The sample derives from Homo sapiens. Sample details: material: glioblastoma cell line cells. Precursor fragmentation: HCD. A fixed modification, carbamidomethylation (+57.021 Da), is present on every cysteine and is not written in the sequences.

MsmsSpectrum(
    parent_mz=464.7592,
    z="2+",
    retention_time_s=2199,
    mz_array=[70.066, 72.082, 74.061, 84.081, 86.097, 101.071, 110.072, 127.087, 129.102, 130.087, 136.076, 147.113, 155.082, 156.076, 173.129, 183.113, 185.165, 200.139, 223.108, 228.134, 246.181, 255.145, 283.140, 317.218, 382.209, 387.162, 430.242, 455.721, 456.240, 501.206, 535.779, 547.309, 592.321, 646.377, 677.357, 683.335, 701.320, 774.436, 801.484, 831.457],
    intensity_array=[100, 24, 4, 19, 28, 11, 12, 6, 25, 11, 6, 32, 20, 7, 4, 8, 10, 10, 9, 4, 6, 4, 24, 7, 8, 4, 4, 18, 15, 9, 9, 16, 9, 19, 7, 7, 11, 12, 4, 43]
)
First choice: PGQVTEAVK, 99%
Precursor error: +1.4 ppm
Bonds covered: 7 of 8
From protein: Aldo-keto reductase family 1 member B1 (AKR1B1, P15121)
Residues: 25-33
Organism: Homo sapiens
Precursor neutral mass: 927.504 Da
Ions assigned:
y1	147.113
y2	246.181
y3	317.218
y5	547.309
y6	646.377
y7	774.436
y8	831.457
b2	155.082
b3	283.140
b4	382.209
b7	683.335
y1-H2O	129.102
y1-NH3	130.087
a2	127.087
a3	255.145
internal QV-CO	200.139
internal QV	228.134
immonium P	70.066
immonium V	72.082
immonium T	74.061
immonium K-NH3	84.081
immonium Q	101.071